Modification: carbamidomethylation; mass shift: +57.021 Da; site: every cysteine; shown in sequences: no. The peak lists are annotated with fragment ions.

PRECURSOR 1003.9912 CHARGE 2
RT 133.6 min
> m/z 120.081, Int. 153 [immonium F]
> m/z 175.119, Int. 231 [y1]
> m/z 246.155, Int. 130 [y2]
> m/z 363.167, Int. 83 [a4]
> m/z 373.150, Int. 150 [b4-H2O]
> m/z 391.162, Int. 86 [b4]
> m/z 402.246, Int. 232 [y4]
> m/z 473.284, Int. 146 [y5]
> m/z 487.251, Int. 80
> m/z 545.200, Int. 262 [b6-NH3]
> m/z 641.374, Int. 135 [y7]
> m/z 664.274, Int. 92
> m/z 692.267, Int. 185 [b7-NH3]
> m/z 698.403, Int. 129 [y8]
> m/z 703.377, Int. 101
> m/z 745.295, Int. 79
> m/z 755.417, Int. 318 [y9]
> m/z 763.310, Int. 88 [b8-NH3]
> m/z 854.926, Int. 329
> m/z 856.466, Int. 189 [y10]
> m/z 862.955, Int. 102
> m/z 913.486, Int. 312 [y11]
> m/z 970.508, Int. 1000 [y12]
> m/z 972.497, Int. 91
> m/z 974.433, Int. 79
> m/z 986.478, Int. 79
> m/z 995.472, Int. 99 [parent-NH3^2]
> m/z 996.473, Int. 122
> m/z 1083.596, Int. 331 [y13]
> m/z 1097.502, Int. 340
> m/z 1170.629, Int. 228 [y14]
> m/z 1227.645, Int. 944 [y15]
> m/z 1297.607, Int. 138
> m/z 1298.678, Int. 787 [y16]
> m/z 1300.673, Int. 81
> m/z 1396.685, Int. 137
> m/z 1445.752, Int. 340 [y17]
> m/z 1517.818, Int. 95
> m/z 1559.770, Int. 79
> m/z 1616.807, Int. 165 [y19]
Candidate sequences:
* GN(+0.98)FAGNFAGSLGGTGGPAAGVAR | 95%
Modifications: deamidation on N2 | Molecular formula: C86H131N27O29 | Monoisotopic mass: 2005.9606 Da | Cleavages seen: 16 of 22 | Protein match: Heterogeneous nuclear ribonucleoprotein M (HNRNPM, A0A8V1AIA0) | Residues whose order the peaks leave open: G1-A4, G5-N6, P17-A18, G20-V21

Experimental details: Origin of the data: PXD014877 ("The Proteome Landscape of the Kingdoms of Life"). Sample details: organism: Gallus gallus; fraction: high-pH fraction 7. Digestion: trypsin. Measured on Q Exactive (HCD).